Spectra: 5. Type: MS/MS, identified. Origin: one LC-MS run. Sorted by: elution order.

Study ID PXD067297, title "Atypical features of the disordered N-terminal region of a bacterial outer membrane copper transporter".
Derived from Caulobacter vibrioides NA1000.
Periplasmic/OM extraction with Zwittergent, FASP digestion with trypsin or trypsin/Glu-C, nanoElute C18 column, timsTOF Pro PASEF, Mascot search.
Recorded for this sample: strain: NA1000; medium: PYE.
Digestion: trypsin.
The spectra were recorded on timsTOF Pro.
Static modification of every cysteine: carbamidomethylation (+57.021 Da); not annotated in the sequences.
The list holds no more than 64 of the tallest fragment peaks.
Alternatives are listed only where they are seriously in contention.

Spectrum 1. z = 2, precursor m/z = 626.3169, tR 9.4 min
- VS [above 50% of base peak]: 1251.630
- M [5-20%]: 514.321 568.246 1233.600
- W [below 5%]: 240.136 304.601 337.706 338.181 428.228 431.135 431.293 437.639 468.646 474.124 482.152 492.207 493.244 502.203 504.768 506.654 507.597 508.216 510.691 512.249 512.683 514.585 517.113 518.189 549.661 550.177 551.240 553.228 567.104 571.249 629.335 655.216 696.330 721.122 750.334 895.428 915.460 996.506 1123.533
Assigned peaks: y2 +YR = 338.181, y5 +TQE = 696.330, y7 +QA = 895.428, y9 +EV = 1123.533, y6-NH3 = 750.334, b2-H2O = 240.136, p = 1251.630
Candidate: KEVQATQEYR (prob. 0.90)
Elemental formula: C53H86N16O19; Protein: DUF4112 domain-containing protein (CCNA_02461, A0A0H3CAQ1)

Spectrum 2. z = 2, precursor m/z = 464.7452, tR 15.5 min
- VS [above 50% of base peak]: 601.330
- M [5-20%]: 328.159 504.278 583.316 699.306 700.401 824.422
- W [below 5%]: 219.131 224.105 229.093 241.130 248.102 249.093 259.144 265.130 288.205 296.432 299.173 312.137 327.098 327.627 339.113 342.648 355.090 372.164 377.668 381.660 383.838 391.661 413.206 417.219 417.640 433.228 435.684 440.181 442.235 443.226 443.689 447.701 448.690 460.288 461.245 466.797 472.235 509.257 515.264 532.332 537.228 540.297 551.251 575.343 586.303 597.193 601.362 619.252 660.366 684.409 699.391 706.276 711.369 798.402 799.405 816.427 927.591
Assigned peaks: y2 +LR = 288.205, y4 +SE = 504.278, y5 +P = 601.330, y6 +V = 700.401, b2 +NN = 229.093, b3 +V = 328.159, y5-H2O = 583.316, internal VPSE = 413.206
Candidate: NNVPSELR (prob. 0.95)
Elemental formula: C38H65N13O14; Protein: DEAD-box ATP-dependent RNA helicase RhpA (CCNA_00878, A0A0H3C5T6)

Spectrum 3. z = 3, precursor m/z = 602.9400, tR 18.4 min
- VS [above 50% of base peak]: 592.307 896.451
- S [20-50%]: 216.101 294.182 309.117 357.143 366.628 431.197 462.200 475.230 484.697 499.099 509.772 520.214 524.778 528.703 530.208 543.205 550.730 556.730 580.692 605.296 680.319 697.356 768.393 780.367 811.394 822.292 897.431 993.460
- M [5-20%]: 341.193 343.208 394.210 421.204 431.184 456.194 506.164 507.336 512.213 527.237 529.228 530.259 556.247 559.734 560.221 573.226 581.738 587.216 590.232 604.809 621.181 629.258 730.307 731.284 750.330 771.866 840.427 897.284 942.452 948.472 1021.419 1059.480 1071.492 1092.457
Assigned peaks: y2 +FK = 294.182, y6 = 697.356, y7 +A = 768.393, y9 +GA = 896.451, y10 2+ +Y = 530.259, y5-H2O = 592.307, y6-NH3 = 680.319, y16-NH3 2+ = 780.367, b6-NH3 = 573.226, b8-H2O = 730.307, b8-NH3 = 731.284, b11-H2O = 1021.419, b12-H2O = 1092.457
Candidate: TESSANASYGAASQTSFK (prob. 0.90)
Elemental formula: C75H115N21O31; Protein: TonB-dependent outer membrane receptor (CCNA_01738, A0A0H3C848)

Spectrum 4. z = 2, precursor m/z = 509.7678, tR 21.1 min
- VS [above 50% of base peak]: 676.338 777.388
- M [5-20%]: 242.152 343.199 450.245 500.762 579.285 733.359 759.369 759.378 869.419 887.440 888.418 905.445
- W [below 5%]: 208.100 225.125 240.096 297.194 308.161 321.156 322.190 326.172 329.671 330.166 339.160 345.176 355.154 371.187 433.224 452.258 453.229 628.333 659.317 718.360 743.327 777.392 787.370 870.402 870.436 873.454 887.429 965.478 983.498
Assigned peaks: y2 +FR = 322.190, y3 +Q = 450.245, y4 +E = 579.285, y5 +P = 676.338, y6 +T = 777.388, y7 +Q = 905.445, y7 2+ = 453.229, b2 +LQ = 242.152, b3 +T = 343.199, y3-NH3 = 433.224, y5-NH3 = 659.317, y5-H2O 2+ = 329.671, y5-NH3 2+ = 330.166, y6-H2O = 759.378, y7-H2O = 887.440, y7-NH3 = 888.418, b2-NH3 = 225.125, b3-NH3 = 326.172, p-H2O 2+ = 500.762
Candidate: LQTPEQFR (prob. 0.99)
Elemental formula: C45H71N13O14; Protein: Efflux pump membrane transporter (acrB2, A0A0H3C4R5)

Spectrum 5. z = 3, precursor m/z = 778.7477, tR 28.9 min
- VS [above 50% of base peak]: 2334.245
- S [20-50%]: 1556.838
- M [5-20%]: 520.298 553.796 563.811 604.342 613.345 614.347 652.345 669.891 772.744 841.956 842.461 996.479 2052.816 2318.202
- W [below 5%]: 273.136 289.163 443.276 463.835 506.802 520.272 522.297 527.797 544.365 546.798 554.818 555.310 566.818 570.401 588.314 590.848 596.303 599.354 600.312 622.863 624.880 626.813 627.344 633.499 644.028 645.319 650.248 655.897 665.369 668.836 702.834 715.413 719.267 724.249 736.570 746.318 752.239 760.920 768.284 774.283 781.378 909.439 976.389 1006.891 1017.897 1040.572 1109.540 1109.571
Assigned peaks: y2 +NR = 289.163, y5 +SYI = 652.345, y6 +E = 781.378, y7 +Q = 909.439, y8 +S = 996.479, y9 +I = 1109.571, b6 = 715.413, b10 2+ = 520.298, b11 2+ +S = 563.811, b12 2+ +V = 613.345, b13 2+ +I = 669.891, b16 2+ +SQE = 841.956, y10-NH3 2+ = 596.303, b11-H2O 2+ = 554.818, b11-NH3 2+ = 555.310, b12-H2O 2+ = 604.342, p-H2O 3+ = 772.744, p = 2334.245, b16 2+ iso1 = 842.461
Candidate: KRLSETPGAVSVISQESYINR (prob. 0.90)
Elemental formula: C100H168N30O34; Protein: TonB dependent receptor (CCNA_03615, A0A0H3CDK2)